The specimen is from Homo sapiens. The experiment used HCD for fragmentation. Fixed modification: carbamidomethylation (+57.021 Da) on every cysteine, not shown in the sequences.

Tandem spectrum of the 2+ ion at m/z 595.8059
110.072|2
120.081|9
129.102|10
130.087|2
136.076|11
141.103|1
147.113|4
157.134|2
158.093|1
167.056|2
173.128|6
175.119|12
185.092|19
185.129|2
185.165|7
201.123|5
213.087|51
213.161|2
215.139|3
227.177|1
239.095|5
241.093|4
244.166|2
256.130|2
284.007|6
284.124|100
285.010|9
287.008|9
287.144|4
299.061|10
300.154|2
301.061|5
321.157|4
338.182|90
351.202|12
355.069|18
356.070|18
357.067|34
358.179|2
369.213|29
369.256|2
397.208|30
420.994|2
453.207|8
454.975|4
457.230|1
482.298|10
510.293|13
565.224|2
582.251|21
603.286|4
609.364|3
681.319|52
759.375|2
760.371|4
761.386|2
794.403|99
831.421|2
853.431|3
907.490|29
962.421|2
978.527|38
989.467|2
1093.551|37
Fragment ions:
ion	m/z
y1	175.12
y2	338.18
y3	453.21
y4	582.25
y5	681.32
y6	794.40
y7	907.49
y8	978.53
y9	1093.55
b2	213.09
b3	284.12
b4	397.21
b5	510.29
b6	609.36
b8	853.43
y1-NH3	158.09
y2-NH3	321.16
y4-NH3	565.22
a2	185.09
a3	256.13
a4	369.21
a5	482.30
internal AI-CO	157.13
internal AI	185.13
internal LV-CO	185.17
internal LV	213.16
internal IL	227.18
internal DAI	300.15
internal LVED	457.23
Y immonium	136.08
Best hit: PDAILVEDYR [99%]
Modifications: none | Elemental formula: C53H83N13O18 | Monoisotopic mass: 1189.5979 Da | Explained intensity: 77% | Backbone bonds with an ion: 9 of 9 | From protein: Transcription initiation factor IIB (GTF2B, Q00403) | Location: 19-28 | Neutral mass: 1189.597 Da | Residues whose order the peaks leave open: none